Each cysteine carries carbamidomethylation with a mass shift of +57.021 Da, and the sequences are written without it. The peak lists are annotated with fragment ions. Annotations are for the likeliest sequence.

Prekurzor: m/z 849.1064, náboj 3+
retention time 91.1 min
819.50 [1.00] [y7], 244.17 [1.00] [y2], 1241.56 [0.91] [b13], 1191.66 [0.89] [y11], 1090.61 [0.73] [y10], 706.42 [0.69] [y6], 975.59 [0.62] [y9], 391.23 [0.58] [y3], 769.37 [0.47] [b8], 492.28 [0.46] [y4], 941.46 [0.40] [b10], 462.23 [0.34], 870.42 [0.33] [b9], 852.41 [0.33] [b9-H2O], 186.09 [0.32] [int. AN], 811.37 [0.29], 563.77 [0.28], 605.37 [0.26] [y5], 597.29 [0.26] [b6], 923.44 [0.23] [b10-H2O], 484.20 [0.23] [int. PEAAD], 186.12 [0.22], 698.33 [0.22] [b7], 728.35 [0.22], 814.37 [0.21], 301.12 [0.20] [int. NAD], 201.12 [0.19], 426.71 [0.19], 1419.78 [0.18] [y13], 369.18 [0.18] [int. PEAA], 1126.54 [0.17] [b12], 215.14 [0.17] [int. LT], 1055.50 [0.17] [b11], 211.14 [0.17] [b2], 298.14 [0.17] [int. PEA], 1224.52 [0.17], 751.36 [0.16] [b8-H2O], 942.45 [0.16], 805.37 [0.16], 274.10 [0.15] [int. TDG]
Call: LPEAADTATANADLTDGVLTITFPK [fair] or PLEAADTATANADLTDGVLTITFPK [speculative]

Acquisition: This sample is of Ectocarpus siliculosus origin. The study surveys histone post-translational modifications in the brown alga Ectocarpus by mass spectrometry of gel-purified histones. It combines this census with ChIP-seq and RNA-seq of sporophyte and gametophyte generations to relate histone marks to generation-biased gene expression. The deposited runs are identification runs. Sample conditions: strain: Ec32; material: histones from isolated nuclei; extract: acid-extracted histones, SDS-PAGE gel band, protease digest. Protease used: trypsin. Mass spectrometer Q Exactive HF-X, fragmentation HCD.